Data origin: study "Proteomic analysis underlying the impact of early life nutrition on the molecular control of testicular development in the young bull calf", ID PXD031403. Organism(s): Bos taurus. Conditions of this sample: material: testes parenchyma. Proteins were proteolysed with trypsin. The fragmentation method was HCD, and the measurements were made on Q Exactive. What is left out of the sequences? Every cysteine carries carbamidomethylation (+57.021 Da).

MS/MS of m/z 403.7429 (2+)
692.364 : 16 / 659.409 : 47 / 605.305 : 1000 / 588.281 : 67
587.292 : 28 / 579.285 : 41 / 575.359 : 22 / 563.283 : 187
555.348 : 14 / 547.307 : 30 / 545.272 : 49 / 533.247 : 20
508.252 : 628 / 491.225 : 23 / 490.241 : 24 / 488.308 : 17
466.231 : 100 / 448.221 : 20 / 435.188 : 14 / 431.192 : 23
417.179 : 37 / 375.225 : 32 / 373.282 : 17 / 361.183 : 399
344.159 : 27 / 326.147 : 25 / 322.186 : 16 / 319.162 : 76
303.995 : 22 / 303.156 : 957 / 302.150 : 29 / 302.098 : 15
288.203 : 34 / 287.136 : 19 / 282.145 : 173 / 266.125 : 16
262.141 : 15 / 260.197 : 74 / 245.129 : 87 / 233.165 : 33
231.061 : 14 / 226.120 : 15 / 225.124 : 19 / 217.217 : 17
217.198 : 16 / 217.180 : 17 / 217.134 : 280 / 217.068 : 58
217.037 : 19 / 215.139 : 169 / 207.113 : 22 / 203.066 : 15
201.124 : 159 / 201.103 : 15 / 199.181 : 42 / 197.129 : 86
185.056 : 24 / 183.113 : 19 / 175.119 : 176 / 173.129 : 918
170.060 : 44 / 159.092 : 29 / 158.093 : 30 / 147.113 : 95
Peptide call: FSQALLK (0.90)
Mods: none; Chemical formula: C38H63N9O10; Calculated mass: 805.4698 Da; Precursor error: +1.8 ppm; Explained intensity: 5%; Bond coverage: 4 of 6; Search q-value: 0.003; Source protein: Phosphatidylinositol 3-kinase catalytic subunit type 3 (PIK3C3, A0AAA9THW9); Observed mass: 805.471 Da
Assignments: y1 (147.113); a2 (207.113); y2 (260.197); y3 (373.282); b4-NH3 (417.179); y5-NH3 (555.348); y6 (659.409)